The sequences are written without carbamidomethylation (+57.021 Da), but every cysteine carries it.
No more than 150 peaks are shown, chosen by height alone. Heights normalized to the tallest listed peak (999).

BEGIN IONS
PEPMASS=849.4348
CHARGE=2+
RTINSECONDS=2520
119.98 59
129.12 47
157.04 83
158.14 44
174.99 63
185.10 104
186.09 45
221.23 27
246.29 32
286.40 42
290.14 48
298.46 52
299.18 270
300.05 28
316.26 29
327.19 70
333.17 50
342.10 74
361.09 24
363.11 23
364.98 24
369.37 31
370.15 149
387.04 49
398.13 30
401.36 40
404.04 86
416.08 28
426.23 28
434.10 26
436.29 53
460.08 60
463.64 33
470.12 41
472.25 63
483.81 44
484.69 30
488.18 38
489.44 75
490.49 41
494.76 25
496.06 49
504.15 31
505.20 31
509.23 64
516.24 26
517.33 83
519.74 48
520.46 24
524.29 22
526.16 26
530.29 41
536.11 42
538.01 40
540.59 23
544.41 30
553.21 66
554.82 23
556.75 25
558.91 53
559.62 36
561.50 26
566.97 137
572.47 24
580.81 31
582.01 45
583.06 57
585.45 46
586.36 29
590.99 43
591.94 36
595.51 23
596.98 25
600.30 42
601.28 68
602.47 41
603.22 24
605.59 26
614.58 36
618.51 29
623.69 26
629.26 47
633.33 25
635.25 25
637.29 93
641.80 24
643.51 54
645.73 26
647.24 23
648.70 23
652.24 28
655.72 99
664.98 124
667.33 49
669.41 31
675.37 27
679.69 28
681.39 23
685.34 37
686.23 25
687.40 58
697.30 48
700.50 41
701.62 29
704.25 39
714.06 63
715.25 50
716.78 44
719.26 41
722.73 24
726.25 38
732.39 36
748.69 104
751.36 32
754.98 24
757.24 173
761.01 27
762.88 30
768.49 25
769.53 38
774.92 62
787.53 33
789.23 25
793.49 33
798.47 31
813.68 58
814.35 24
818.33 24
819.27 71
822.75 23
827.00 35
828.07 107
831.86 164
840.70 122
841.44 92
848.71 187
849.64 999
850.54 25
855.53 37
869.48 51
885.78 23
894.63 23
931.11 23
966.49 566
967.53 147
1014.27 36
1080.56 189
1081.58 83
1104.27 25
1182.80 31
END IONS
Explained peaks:
m/z 966.49: y8
m/z 299.18: b3
m/z 1080.56: y9
m/z 757.24: y13^2+
m/z 370.15: b4
m/z 967.53: y8 isotope
m/z 664.98: y11^2+
m/z 840.70: p-H2O^2+
m/z 185.10: b2
m/z 517.33: b5
m/z 1081.58: y9 isotope
m/z 157.04: a2 or y1-H2O
m/z 601.28: b6-NH3
m/z 553.21: y4
m/z 174.99: y1
m/z 119.98: immonium F
m/z 869.48: y7
m/z 667.33: y5
m/z 600.30: b6-H2O
m/z 732.39: b7
m/z 751.36: y6-NH3
m/z 768.49: y6
Matches:
1. ALNAFTNPTTNSYKR: low, 50%
2. AINAFTNPTTNSYKR: low, 50%
Neutral mass: 1696.855 Da

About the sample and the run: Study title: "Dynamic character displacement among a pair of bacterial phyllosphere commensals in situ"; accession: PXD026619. Species listed for the study: Rhizobium sp. Leaf68 and Sphingomonas sp. Leaf257. Two leaf commensal bacteria, Sphingomonas Leaf257 and Rhizobium Leaf68, were recovered from Arabidopsis phyllosphere after mono- or co-colonization and their proteomes compared. Growth on agar served as a reference to in planta conditions. The aim was to test whether co-occurrence shifts proteome allocation. The proteins had been digested by trypsin. Note that the data were acquired on Orbitrap Fusion with HCD fragmentation. Low-resolution MS/MS; allow 0.5 m/z on fragment masses.